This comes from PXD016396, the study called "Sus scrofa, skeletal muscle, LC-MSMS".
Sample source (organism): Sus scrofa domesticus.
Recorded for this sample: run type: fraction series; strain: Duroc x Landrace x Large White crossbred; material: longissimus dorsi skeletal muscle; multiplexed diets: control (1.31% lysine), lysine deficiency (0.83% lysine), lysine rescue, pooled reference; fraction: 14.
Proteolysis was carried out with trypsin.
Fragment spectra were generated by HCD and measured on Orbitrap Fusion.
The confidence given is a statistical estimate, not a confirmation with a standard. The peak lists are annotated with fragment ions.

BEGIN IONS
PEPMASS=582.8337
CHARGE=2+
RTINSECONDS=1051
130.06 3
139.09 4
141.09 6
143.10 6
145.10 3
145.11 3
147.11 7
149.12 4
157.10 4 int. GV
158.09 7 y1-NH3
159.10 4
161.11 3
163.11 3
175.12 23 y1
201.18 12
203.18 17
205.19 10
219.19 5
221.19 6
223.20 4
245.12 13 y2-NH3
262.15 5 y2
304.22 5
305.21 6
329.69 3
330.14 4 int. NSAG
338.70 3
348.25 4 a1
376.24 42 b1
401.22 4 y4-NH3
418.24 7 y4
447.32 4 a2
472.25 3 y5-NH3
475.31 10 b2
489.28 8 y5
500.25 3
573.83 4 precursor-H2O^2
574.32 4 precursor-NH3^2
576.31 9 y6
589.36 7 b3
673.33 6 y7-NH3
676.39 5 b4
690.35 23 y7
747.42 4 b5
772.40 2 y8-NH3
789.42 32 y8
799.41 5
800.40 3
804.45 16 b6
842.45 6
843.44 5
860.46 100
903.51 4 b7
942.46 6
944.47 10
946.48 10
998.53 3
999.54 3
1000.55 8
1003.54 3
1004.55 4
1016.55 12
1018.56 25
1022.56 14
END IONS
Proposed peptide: [+304.2054]-AVNSAGVSR
Match confidence: 99%
Elemental formula: C41[13C]7H85N16[15N]O16
Calculated monoisotopic mass: 1163.6565 Da
Mass error: -3.2 ppm
Share of listed intensity explained: 43%
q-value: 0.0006
Observed mass: 1163.653 Da